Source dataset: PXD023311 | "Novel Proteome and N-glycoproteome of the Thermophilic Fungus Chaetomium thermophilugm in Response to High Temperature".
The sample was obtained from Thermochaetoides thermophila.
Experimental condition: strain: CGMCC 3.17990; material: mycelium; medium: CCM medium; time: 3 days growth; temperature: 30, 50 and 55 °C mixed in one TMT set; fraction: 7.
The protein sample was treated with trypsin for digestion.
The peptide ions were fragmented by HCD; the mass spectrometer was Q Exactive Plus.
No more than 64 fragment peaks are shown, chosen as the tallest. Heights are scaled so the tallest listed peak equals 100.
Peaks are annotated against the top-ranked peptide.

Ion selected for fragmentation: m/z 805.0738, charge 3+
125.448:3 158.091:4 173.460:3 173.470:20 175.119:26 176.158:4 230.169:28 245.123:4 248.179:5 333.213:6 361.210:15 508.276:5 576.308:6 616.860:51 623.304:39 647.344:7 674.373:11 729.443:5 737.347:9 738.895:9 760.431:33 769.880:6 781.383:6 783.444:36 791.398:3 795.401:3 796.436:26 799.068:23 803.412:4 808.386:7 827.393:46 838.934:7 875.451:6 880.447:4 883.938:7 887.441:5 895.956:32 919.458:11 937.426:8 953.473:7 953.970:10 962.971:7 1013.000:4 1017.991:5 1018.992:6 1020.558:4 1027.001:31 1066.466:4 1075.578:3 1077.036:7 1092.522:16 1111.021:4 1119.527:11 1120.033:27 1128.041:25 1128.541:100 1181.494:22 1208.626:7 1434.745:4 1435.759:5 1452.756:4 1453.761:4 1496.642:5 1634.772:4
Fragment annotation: 616.860 is y9(2+), 827.393 is b10(2+), 623.304 is b3, 760.431 is y7, 895.956 is y14(2+), 1027.001 is b14(2+), 230.169 is intact tag, 175.119 is y1, 799.068 is prec-H2O(3+), 1181.494 is b8, 361.210 is b1, 919.458 is b12(2+), 674.373 is y10(2+), 953.970 is b13-H2O(2+), 738.895 is y11(2+), 737.347 is b4, 937.426 is b6, 883.938 is b11(2+), 808.386 is b5, 647.344 is y6, 962.971 is b13(2+), 953.473 is y15(2+), 838.934 is y13(2+), 875.451 is y8, 333.213 is a1, 576.308 is y5, 769.880 is b9(2+), 508.276 is b2, 887.441 is y14-NH3(2+), 1017.991 is b14-H2O(2+), 1066.466 is b7, 245.123 is y2-NH3, 803.412 is y12(2+), 158.091 is y1-NH3
Top candidate: (tmt)-MFDNAEEDK(tmt)DLASQVSR, 99%
Molecular formula: C96[13C]8H167N25[15N]2O36S | Monoisotopic mass: 2412.1997 Da | Intensity explained: 58% | Bonds covered: 15 of 16 | Neutral mass: 2412.200 Da | Peptide ends: one end was not made by the enzyme | Stretches of unproven order: V15-S16